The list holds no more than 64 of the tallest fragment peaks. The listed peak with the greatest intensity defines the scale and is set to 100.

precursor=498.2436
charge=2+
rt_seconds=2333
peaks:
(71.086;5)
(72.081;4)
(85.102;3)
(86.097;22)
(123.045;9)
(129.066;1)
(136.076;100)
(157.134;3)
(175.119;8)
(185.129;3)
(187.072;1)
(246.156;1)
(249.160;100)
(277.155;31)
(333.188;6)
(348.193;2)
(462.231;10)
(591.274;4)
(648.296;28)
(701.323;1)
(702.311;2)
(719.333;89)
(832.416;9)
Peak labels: 175.12 y1 +R, 246.16 y2 +A, 333.19 y3 +S, 462.23 y4 +E, 591.27 y5 +E, 648.30 y6 +G, 719.33 y7 +A, 832.42 y8 +L, 277.16 b2 +YL, 348.19 b3 +A, 701.32 y7-H2O, 702.31 y7-NH3, 249.16 a2, 129.07 internal AG, 157.13 internal LA-CO, 185.13 internal LA, 187.07 internal GE, 86.10 immonium L/I, 136.08 immonium Y
Peptide call: YLAGEESAR, probability 99%
Mods: none
Error: +0.7 ppm
Cleavages seen: 8 of 8
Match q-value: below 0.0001
Source protein: Probable non-ribosomal peptide synthetase (PA2402, Q9I179)
Precursor neutral mass: 994.473 Da
Order taken from the database: none

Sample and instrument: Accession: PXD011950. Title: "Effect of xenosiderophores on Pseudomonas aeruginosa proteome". Source species: Pseudomonas aeruginosa PAO1. Sample details: strain: PAO1; material: cell lysate; medium: iron-starvation medium. Protease: trypsin. The spectra were recorded on Q Exactive.